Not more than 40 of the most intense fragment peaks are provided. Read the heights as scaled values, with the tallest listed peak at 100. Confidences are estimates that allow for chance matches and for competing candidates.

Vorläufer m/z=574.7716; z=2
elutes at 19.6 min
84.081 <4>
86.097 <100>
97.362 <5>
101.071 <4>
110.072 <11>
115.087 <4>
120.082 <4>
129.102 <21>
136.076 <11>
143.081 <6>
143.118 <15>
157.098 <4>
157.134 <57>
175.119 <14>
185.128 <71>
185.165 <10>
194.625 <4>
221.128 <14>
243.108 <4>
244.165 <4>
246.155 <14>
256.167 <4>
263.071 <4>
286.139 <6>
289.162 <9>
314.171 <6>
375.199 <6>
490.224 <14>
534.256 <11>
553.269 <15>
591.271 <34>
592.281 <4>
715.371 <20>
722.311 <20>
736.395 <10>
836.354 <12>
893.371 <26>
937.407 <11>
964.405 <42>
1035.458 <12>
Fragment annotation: 175.12: y1 | 246.16: y2 | 375.20: y3 | 490.22: y4 | 591.27: y5 | 722.31: y6 | 836.35: y7 | 893.37: y8 | 964.41: y9 | 1035.46: y10 | 185.13: b2 | 256.17: b3 | 157.13: a2 | 115.09: internal-AA-CO | 143.08: internal-AA | 243.11: internal-AGN | 86.10: imm L/I
Candidates:
1) LAAGNMTDEAR	almost certain
Modifications: none; Chemical formula: C45H77N15O18S; Theoretical neutral mass: 1147.5292 Da; Protein: Transcriptional regulator, GntR family (Pden_3536, A1B7W2); Taxon: Paracoccus denitrificans; Neutral mass: 1147.529 Da

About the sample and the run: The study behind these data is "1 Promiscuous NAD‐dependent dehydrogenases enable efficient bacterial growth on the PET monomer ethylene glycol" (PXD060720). Derived from Paracoccus denitrificans SD1. Experimental condition: material: cells. The digestion used trypsin. How were the spectra acquired? On Orbitrap Exploris 480, using HCD.